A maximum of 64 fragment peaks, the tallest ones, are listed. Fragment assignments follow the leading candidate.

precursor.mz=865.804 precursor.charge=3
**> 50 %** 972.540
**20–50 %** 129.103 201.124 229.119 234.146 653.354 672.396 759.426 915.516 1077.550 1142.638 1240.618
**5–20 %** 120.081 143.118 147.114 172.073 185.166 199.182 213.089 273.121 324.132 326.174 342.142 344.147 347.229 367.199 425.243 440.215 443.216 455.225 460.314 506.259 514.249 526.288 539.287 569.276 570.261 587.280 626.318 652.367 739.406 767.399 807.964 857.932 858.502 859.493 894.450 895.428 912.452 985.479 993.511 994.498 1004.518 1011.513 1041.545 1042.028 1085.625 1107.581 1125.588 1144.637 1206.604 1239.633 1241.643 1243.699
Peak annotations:
y(1)	147.114
y(2)	234.146
y(3)	347.229
y(4)	460.314
y(6)	672.396
y(7)	759.426
y(8)	858.502
y(9)	915.516
y(10)	972.540
y(11)	1085.625
y(12)	1142.638
y(13)	1243.699
b(2)	172.073
b(3)	273.121
b(6)	587.280
b(9)	912.452
b(10)	1011.513
b(12)	1239.633
y(1)-H2O	129.103
b(4)-H2O	342.142
b(5)-H2O	455.225
b(6)-H2O	569.276
b(6)-NH3	570.261
b(9)-NH3	895.428
b(10)-H2O	993.511
b(10)-NH3	994.498
b(11)-NH3	1107.581
internal SI	201.124
internal PD	213.089
internal DL	229.119
internal PDL	326.174
internal PDLV	425.243
internal INPD	440.215
internal PDLIS	526.288
internal PDLVID	653.354
Best match: NGTSINPDLVIDLTGIGGVSPDLISK (confidence 99%)
Molecular formula: C113H191N29O40
Calculated monoisotopic mass: 2594.3803 Da
Bond coverage: 18 of 25
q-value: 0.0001
Protein: Uncharacterized protein (MMP1498, Q6LX54)
Position in protein: 100-125

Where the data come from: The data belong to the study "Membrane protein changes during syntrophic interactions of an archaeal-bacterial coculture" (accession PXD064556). The study covers Nitratidesulfovibrio vulgaris str. Hildenborough and Methanococcus maripaludis S2. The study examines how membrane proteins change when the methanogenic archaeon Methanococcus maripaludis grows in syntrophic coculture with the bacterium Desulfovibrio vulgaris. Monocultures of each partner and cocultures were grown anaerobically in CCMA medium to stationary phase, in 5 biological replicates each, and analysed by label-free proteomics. The sample: treatment: monoculture; material: whole cells; medium: CCMA medium, anaerobic, 37 °C; time: stationary phase. Digest: trypsin. Instrument and fragmentation method: Orbitrap Exploris 480, HCD.